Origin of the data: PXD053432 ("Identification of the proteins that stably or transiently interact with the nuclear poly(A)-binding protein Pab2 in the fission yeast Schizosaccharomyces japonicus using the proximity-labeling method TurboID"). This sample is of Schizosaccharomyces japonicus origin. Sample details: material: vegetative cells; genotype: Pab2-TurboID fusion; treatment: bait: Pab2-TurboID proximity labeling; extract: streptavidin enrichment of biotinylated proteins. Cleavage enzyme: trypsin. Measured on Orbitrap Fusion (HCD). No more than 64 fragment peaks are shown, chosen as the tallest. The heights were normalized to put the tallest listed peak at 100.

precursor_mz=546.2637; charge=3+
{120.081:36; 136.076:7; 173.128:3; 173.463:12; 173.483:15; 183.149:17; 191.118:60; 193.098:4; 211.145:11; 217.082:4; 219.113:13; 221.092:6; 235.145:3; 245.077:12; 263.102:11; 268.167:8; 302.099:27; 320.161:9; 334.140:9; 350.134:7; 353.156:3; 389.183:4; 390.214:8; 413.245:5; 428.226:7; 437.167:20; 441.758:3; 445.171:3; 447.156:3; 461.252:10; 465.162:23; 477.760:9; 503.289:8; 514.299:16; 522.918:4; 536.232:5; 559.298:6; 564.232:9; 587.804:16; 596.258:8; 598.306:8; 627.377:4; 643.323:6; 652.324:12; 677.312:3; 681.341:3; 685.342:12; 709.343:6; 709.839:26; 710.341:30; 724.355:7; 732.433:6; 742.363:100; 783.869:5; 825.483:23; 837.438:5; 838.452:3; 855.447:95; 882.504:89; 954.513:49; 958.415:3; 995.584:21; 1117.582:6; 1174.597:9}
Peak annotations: y7 (742.363), y8 (855.447), a2 (191.118), y9 (954.513), imm F (120.081), y13 2+ isotope (710.341), internal DEG (302.099), y13 2+ (709.839), internal DEGY (465.162), y11 2+ (587.804), b2 (219.113), internal DE (245.077), y6 (685.342), y12 2+ (652.324), internal FD (263.102), y4 (461.252), b3 (334.140), y11 (1174.597), internal GYV (320.161), y9 2+ (477.760), y3 (390.214), y5 (598.306), internal EGY (350.134), y7-H2O (724.355), y8 2+ (428.226), imm Y (136.076), y10 (1117.582), internal GY (221.092), y12-H2O 2+ (643.323), y10 2+ (559.298), y8-H2O (837.438), internal GY-CO (193.098), internal DE-CO (217.082), internal GSHA (353.156), b4-H2O (445.171)
Proposed sequence: AFDEGYVLGSHAGWK, very strong, 99%
Elemental formula: C76H105N19O22
Protein match: 2'-phosphotransferase (tpt1, B6K5D9)
Protein's organism: Schizosaccharomyces japonicus
Precursor neutral mass: 1635.769 Da